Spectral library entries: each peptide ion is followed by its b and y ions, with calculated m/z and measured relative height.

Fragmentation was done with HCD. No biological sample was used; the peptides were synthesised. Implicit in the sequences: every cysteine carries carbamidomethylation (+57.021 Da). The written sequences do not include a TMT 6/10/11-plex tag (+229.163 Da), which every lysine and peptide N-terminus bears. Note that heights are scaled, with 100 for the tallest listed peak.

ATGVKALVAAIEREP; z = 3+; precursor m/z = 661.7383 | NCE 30
401.214 (50.0) (y3)
493.824 (50.0) (b6^2)
550.366 (100.0) (b7^2)
599.900 (100.0) (b8^2)
635.418 (50.0) (b9^2)
670.937 (100.0) (b10^2)
792.000 (50.0) (b12^2)

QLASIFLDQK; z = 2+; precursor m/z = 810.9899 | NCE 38
358.229 (99.0) (b1)
376.276 (32.0) (y1)
471.313 (51.0) (b2)
504.334 (100.0) (y2)
542.350 (42.0) (b3)
619.361 (22.0) (y3)
629.382 (43.0) (b4)
732.445 (16.0) (y4)
742.466 (22.0) (b5)
879.514 (23.0) (y5)
889.534 (17.0) (b6)
992.598 (7.0) (y6)
1002.619 (8.0) (b7)
1079.630 (12.0) (y7)
1117.646 (21.0) (b8)
1150.667 (12.0) (y8)
1245.704 (3.0) (b9)
1263.751 (12.0) (y9)

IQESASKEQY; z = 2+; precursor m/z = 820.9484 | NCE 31
182.081 (1.0) (y1)
310.140 (2.0) (y2)
343.254 (100.0) (b1)
471.313 (54.0) (b2)
600.355 (65.0) (b3)
601.861 (35.0) (b7^2)
666.382 (96.0) (b8^2)
687.387 (36.0) (b4)
730.411 (99.0) (b9^2)
758.425 (33.0) (b5)
796.440 (24.0) (y4)
845.457 (22.0) (b6)
883.472 (41.0) (y5)
954.509 (27.0) (y6)
1041.541 (62.0) (y7)
1170.584 (34.0) (y8)
1298.643 (74.0) (y9)
1331.757 (4.0) (b8)

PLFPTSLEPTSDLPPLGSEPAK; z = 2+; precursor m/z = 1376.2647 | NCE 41
327.223 (6.0) (b1)
376.276 (36.0) (y1)
440.307 (100.0) (b2)
447.313 (6.0) (y2)
544.366 (82.0) (y3)
587.375 (75.0) (b3)
673.408 (7.0) (y4)
684.428 (2.0) (b4)
760.440 (7.0) (y5)
785.476 (9.0) (b5)
817.462 (13.0) (y6)
872.508 (13.0) (b6)
930.546 (3.0) (y7)
985.592 (8.0) (b7)
1027.599 (10.0) (y8)
1114.635 (14.0) (b8)
1124.651 (26.0) (y9)
1237.735 (3.0) (y10)
1514.794 (4.0) (b12)

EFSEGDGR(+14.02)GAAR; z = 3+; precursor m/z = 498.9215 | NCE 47
175.119 (55.0) (y1)
246.156 (11.0) (y2)
301.180 (100.0) (y6^2)
317.193 (9.0) (y3)
358.694 (4.0) (y7^2)
359.213 (52.0) (b1)
374.215 (57.0) (y4)
387.204 (9.0) (y8^2)
506.281 (28.0) (b2)
593.313 (21.0) (b3)
722.356 (6.0) (b4)
779.377 (4.0) (b5)
894.404 (9.0) (b6)

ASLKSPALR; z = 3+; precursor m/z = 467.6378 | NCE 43
175.119 (100.0) (y1)
288.203 (5.0) (y2)
301.207 (17.0) (b1)
359.240 (2.0) (y3)
388.239 (24.0) (b2)
429.794 (40.0) (b4^2)
450.795 (3.0) (y6^2)
456.293 (17.0) (y4)
473.310 (70.0) (b5^2)
501.323 (12.0) (b3)
507.337 (4.0) (y7^2)
521.837 (7.0) (b6^2)
550.853 (14.0) (y8^2)
557.355 (30.0) (b7^2)
613.897 (10.0) (b8^2)

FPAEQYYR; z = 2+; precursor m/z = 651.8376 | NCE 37
175.119 (42.0) (y1)
338.182 (7.0) (y2)
377.239 (56.0) (b1)
463.722 (3.0) (y7^2)
474.291 (3.0) (b2)
501.246 (6.0) (y3)
545.328 (22.0) (b3)
629.304 (27.0) (y4)
674.371 (31.0) (b4)
758.347 (6.0) (y5)
802.430 (38.0) (b5)
829.384 (7.0) (y6)
926.437 (100.0) (y7)
965.493 (14.0) (b6)

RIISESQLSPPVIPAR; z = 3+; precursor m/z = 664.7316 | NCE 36
175.119 (17.0) (y1)
306.723 (1.0) (b3^2)
326.711 (24.0) (y6^2)
343.209 (19.0) (y3)
350.239 (1.0) (b4^2)
375.237 (57.0) (y7^2)
386.271 (3.0) (b1)
414.761 (11.0) (b5^2)
456.293 (10.0) (y4)
458.277 (12.0) (b6^2)
522.306 (85.0) (b7^2)
555.361 (12.0) (y5)
578.848 (38.0) (b8^2)
612.439 (1.0) (b3)
622.364 (41.0) (b9^2)
652.414 (75.0) (y6)
670.890 (3.0) (b10^2)
699.471 (2.0) (b4)
719.417 (2.0) (b11^2)
749.467 (100.0) (y7)
768.951 (4.0) (b12^2)
825.493 (2.0) (b13^2)
828.514 (6.0) (b5)
836.499 (49.0) (y8)
909.538 (4.0) (b15^2)
915.546 (10.0) (b6)
949.583 (15.0) (y9)
1043.605 (32.0) (b7)
1077.641 (2.0) (y10)
1156.689 (8.0) (b8)
1164.674 (3.0) (y11)
1243.721 (19.0) (b9)